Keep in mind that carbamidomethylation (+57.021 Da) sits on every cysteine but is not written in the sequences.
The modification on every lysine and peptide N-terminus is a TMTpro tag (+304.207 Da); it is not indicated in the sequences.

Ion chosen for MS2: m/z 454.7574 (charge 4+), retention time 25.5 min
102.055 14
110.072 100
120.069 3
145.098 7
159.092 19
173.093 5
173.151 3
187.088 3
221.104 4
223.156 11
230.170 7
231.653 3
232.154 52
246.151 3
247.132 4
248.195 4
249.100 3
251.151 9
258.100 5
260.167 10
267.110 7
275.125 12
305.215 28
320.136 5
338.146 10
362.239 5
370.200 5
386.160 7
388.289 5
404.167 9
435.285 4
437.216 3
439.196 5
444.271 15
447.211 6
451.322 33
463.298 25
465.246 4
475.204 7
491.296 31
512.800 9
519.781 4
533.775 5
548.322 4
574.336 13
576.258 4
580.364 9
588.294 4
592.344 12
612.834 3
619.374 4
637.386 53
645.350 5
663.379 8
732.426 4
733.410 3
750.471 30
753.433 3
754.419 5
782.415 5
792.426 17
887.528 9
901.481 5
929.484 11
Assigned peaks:
| m/z | ion |
|---|---|
| 451.322 | y1 |
| 580.364 | y2 |
| 637.386 | y3 |
| 750.471 | y4 |
| 887.528 | y5 |
| 444.271 | y5(2+) |
| 512.800 | y6(2+) |
| 612.834 | y8(2+) |
| 491.296 | b1 |
| 592.344 | b2 |
| 663.379 | b3 |
| 792.426 | b4 |
| 929.484 | b5 |
| 465.246 | b5(2+) |
| 533.775 | b6(2+) |
| 619.374 | y3-H2O |
| 574.336 | b2-H2O |
| 463.298 | a1 |
| 145.098 | internal TA-CO |
| 173.093 | internal TA |
| 223.156 | internal HL-CO |
| 247.132 | internal HH-CO |
| 249.100 | internal EH-H2O |
| 251.151 | internal HL |
| 267.110 | internal EH |
| 275.125 | internal HH |
| 320.136 | internal AEH-H2O |
| 338.146 | internal AEH |
| 386.160 | internal EHH-H2O |
| 404.167 | internal EHH |
| 437.216 | internal HLGE |
| 439.196 | internal TAEH |
| 475.204 | internal AEHH |
| 102.055 | immonium E |
| 110.072 | immonium H |
| 159.092 | immonium W |
| 305.215 | tag ion |
Proposed sequence: WTAEHHLGEK
Match probability: 99%
Other possibilities: none
PTMs: only the fixed ones | Calculated monoisotopic mass: 1814.9925 Da | Error: +4.4 ppm | Intensity explained: 77% | Cleavages seen: 9 of 9 | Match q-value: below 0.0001

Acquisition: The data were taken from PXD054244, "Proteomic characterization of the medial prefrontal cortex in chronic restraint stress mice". Taxonomy: Mus musculus. The sample: material: medial prefrontal cortex. Protease used: trypsin. Mass spectrometer: Orbitrap Fusion Lumos.